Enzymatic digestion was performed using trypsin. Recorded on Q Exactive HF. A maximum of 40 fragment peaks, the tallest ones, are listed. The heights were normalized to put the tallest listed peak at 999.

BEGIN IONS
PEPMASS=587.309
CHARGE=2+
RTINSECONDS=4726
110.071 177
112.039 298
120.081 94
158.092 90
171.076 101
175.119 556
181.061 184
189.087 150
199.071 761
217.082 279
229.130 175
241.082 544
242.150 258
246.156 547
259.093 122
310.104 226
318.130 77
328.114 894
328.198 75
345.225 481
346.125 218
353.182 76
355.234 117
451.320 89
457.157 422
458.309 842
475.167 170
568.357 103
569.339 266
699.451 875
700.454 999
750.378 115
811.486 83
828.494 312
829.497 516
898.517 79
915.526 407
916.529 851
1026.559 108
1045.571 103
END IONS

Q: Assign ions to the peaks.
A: 158.092 = y1-NH3, 175.119 = y1, 189.087 = internal ES-CO, 199.071 = internal ES-H2O, 217.082 = internal ES, 229.130 = y2-NH3, 241.082 = b2-H2O, 242.150 = internal LQ, 246.156 = y2, 259.093 = b2, 318.130 = a3, 328.114 = b3-H2O, 328.198 = y3-NH3, 345.225 = y3, 346.125 = b3, 355.234 = internal LQL, 457.157 = b4-H2O, 458.309 = y4, 475.167 = b4, 569.339 = y5-NH3, 699.451 = y6, 828.494 = y7, 915.526 = y8, 1026.559 = y9-H2O

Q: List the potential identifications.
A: [Acetyl]-SESELQLVAR (high)